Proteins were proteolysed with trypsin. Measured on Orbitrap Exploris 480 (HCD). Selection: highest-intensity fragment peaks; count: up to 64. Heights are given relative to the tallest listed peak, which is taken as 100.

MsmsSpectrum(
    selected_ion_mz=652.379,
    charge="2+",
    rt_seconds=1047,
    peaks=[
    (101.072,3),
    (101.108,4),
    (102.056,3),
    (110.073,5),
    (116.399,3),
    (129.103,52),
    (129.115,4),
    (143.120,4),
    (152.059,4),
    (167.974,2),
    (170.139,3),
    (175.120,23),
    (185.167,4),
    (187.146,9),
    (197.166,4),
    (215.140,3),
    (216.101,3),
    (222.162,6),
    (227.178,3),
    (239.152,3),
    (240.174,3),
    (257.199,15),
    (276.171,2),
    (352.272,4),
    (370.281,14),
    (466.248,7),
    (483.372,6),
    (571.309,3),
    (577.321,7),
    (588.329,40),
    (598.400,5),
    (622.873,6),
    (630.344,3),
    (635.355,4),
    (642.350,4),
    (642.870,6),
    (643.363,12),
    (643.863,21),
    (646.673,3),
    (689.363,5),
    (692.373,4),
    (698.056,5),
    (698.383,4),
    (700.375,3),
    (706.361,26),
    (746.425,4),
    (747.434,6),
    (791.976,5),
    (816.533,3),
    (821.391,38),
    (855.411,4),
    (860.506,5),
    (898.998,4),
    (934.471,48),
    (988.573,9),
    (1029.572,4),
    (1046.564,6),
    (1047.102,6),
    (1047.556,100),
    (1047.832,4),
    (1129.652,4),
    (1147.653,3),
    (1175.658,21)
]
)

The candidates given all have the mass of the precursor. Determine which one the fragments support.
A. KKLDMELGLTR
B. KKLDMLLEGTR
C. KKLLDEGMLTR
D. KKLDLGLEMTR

The answer is C, KKLLDEGMLTR. Matched b and y ions stand at 8 for A, 8 for B, 13 for C and 10 for D.

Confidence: high
Explained peaks: {"y9": 1047.56, "y8": 934.47, "y10++": 588.33, "y7": 821.39, "y6": 706.36, "y1": 175.12, "precursor-NH3++": 643.86, "y10": 1175.66, "b2": 257.20, "b3": 370.28, "precursor-H2O++": 643.36, "int. LT-CO": 187.15, "y5": 577.32, "b4": 483.37, "b5": 598.40, "a1": 101.11, "b3-H2O": 352.27, "R immonium": 129.12, "b10": 1129.65, "E immonium": 102.06, "b2-NH3": 240.17, "int. LL": 227.18, "int. LT": 215.14, "y2": 276.17}